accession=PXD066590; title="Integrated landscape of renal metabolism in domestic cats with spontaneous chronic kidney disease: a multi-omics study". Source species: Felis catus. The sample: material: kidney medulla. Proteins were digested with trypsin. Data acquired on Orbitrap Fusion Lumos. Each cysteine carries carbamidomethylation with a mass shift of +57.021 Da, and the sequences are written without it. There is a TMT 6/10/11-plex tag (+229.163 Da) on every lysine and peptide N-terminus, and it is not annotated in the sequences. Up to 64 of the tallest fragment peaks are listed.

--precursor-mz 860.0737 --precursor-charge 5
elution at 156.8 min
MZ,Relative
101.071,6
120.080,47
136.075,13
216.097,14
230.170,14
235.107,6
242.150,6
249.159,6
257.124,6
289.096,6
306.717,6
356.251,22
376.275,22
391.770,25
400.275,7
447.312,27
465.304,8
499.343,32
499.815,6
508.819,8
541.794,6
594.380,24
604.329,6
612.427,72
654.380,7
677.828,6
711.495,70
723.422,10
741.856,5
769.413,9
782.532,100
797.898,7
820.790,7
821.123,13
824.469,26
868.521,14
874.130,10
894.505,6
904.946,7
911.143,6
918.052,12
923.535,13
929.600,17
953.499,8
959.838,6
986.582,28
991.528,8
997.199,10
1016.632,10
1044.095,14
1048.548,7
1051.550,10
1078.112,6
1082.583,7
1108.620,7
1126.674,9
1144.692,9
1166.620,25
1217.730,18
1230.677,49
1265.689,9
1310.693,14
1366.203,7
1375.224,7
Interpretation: GLVLVAFSQYLQQCPFEDHVKLVNEVTEFAK
How sure: 99%
Not ruled out: n/a
Elemental formula: C190[13C]12H314N43[15N]3O54S; Monoisotopic mass: 4295.3273 Da; Backbone bonds with an ion: 24 of 30; Source protein: Albumin (ALB, P49064); Position in protein: 45-75; Measured neutral mass: 4295.332 Da; Order taken from the database: G1-L2, L11-Q13, P15-F16, K21-L22, N24-E25
Matched peaks:
imm(Q)	101.071
imm(F)	120.080
imm(Y)	136.075
internal SQ	216.097
tag ion	230.170
internal FS	235.107
internal LQ	242.150
internal QQ	257.124
internal QC	289.096
y1+	376.275
b2+	400.275
y2+	447.312
b3+	499.343
y3+	594.380
b4+	612.427
b5+	711.495
y4+	723.422
b6+	782.532
y17+++	820.790
y17+++ 13C	821.123
y5+	824.469
y11++	868.521
y18+++	874.130
y12++	918.052
y6+	923.535
b7+	929.600
y13++	986.582
y21+++	997.199
b8+	1016.632
y14++	1044.095
y22+++	1051.550
y15++	1108.620
b9-H2O+	1126.674
b9+	1144.692
y8+	1166.620
y17++	1230.677
y9+	1265.689
y18++	1310.693
y19-NH3++	1366.203